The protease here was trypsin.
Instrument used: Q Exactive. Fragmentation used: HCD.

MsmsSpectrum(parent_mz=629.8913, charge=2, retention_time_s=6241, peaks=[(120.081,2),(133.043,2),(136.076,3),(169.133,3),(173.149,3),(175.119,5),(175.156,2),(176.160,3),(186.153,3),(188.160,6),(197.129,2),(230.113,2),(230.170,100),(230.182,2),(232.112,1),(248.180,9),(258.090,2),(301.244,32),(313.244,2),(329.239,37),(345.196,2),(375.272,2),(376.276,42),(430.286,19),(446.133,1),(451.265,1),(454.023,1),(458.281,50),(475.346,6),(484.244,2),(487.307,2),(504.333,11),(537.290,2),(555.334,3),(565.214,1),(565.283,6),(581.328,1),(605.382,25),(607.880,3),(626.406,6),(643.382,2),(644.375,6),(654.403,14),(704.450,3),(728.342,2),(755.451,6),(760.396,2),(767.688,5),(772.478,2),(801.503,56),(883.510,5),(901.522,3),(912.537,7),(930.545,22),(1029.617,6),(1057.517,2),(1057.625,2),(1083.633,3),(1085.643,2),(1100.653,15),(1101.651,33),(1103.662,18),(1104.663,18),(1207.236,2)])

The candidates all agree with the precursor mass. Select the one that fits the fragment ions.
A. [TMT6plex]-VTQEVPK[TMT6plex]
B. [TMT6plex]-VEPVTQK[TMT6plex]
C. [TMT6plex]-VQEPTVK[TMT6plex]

B
Matching b and y ions: 5 for A, 12 for B and 5 for C.

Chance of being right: 99%
Ion assignments:
- 169.133: int PV-CO
- 197.129: int PV
- 230.113: int TQ
- 230.170: intact tag
- 301.244: a1
- 329.239: b1
- 376.276: y1
- 430.286: a2
- 458.281: b2
- 487.307: y2-NH3
- 504.333: y2
- 555.334: b3
- 605.382: y3
- 626.406: a4
- 654.403: b4
- 704.450: y4
- 755.451: b5
- 801.503: y5
- 883.510: b6
- 912.537: y6-H2O
- 930.545: y6